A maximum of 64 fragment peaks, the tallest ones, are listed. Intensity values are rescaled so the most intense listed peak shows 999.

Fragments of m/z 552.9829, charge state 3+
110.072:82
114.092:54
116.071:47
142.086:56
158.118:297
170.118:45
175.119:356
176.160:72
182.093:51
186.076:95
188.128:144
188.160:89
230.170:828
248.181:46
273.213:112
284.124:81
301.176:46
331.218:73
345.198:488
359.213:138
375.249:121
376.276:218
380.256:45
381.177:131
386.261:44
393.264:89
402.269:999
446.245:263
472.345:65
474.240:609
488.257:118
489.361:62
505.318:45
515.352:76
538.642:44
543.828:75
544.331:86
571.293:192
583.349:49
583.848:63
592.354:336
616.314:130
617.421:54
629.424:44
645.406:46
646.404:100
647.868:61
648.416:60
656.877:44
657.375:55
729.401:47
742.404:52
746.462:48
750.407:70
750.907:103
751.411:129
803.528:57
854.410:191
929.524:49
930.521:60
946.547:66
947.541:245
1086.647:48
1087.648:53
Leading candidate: [TMT6plex]-DEPPADGTLK[TMT6plex]R [very high]
Calculated monoisotopic mass: 1655.9248 Da | Precursor mass error: +1.2 ppm | Intensity explained: 60% | Bonds covered: 5 of 10 | Protein: Serine/threonine-protein phosphatase 5 (Ppp5c, Q60676) | Location: 17-27 | Protein's organism: Mus musculus | Neutral mass: 1655.927 Da | Residues the ladder does not order: P4-D6, G7-K10
Peak labels: 175.119 y1, 803.528 y5, 402.269 y5(2+), 1086.647 y8, 543.828 y8(2+), 592.354 y9(2+), 656.877 y10(2+), 345.198 b1, 474.240 b2, 571.293 b3, 854.410 b6, 515.352 y2-NH3, 393.264 y5-H2O(2+), 583.349 y9-H2O(2+), 647.868 y10-H2O(2+), 446.245 a2, 284.124 PAD internal, 381.177 PPAD internal, 230.170 whole tag, 544.331 y8(2+) iso1, 583.848 y9-H2O(2+) iso1, 657.375 y10(2+) iso1, 1087.648 y8 iso1

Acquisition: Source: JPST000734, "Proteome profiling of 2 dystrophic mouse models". The sample originates from Mus musculus. Sample details: strain: C57BL/6 background; material: tibialis anterior muscle; health: mixed: healthy and Duchenne muscular dystrophy models; multiplexed genotypes: wild type, mdx, mdx52 (3 mice each); fraction: IEF fraction 45. Digested with trypsin. The mass spectrometer used was Q Exactive, with HCD as the fragmentation method.